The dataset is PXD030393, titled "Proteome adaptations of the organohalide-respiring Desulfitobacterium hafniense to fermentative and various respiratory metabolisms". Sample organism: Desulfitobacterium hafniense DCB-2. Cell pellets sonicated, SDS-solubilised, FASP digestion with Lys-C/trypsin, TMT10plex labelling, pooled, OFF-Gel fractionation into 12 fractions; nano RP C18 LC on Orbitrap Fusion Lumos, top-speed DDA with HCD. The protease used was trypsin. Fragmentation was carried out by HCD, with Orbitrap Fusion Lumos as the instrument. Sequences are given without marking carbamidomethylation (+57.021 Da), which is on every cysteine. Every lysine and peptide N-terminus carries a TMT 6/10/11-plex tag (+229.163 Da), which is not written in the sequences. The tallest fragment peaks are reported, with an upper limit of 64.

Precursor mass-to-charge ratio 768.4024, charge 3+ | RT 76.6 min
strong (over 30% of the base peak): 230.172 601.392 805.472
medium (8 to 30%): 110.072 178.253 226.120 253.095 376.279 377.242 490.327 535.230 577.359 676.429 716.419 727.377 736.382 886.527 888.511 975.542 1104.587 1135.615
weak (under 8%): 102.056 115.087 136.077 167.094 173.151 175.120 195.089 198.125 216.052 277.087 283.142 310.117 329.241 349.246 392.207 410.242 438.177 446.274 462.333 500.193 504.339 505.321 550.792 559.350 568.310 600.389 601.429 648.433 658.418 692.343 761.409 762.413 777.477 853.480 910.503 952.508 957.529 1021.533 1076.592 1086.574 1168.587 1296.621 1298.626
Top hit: FLSVEM(+15.99)SEPQGHDPQK
Confidence: 0.99
Mods: oxidation on M6 | Error: +8.0 ppm | Intensity explained: 75% | Measured neutral mass: 2302.185 Da | Residues the ladder does not order: S7-E8, P9-Q10
Ion assignments: 102.056 [imm. E]; 110.072 [imm. H]; 167.094 [int(GH-28)]; 195.089 [int(GH)]; 198.125 [int(PQ-28)]; 226.120 [int(PQ)]; 230.172 [intact tag]; 253.095 [int(HD)]; 277.087 [int(EM(+15.99))]; 283.142 [int(PQG)]; 310.117 [int(GHD)]; 349.246 [a1]; 376.279 [y1]; 377.242 [b1]; 438.177 [int(QGHD)]; 462.333 [a2]; 490.327 [b2]; 504.339 [y2]; 535.230 [int(PQGHD)]; 559.350 [b3-18]; 568.310 [y8^2+]; 577.359 [b3]; 601.392 [y3]; 648.433 [a4]; 658.418 [b4-18]; 676.429 [b4]; 716.419 [y4]; 777.477 [a5]; 805.472 [b5]; 853.480 [y5]; 888.511 [b6-64]; 910.503 [y6]; 952.508 [b6]; 975.542 [b7-64]; 1021.533 [b7-18]; 1104.587 [b8-64]; 1135.615 [y8]; 1168.587 [b8]